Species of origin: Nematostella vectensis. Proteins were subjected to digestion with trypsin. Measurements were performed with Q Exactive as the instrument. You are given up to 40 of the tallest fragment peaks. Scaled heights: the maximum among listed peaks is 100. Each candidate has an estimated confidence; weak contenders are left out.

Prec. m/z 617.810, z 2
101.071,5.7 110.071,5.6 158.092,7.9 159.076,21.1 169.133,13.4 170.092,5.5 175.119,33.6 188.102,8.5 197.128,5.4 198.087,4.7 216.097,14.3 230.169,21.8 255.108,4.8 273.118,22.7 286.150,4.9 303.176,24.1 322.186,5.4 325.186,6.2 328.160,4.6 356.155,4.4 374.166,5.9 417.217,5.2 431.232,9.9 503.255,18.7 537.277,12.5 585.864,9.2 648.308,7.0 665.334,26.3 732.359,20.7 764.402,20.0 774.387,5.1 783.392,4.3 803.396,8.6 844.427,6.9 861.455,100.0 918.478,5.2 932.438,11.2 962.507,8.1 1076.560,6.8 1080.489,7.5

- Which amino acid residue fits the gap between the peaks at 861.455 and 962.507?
  The difference is 101.052, which corresponds to threonine (T), residue mass 101.048.

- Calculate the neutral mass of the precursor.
  Taking the proton mass 1.00728 off the m/z and then multiplying by 2 gives 1233.605 Da.

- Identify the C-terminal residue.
  That is arginine (R).

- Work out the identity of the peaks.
  175.119 (y1 +R) | 322.186 (y2 +F) | 537.277 (y4 +NT) | 665.334 (y5 +Q) | 764.402 (y6 +V) | 861.455 (y7 +P) | 431.232 (y7(2+)) | 962.507 (y8 +T) | 159.076 (b2 +TG) | 273.118 (b3 +N) | 374.166 (b4 +T) | 158.092 (y1-NH3) | 648.308 (y5-NH3) | 844.427 (y7-NH3) | 255.108 (b3-H2O) | 356.155 (b4-H2O) | 169.133 (internal PV-CO) | 188.102 (internal NT-CO) | 197.128 (internal PV) | 198.087 (internal NT-H2O) | 216.097 (internal NT) | 325.186 (internal PVQ) | 101.071 (imm. Q)

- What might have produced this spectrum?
  TGNTPVQNTFR
Confidence in the match: almost certain

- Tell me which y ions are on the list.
  y1, y2, y4, y5, y6, y7 and y8.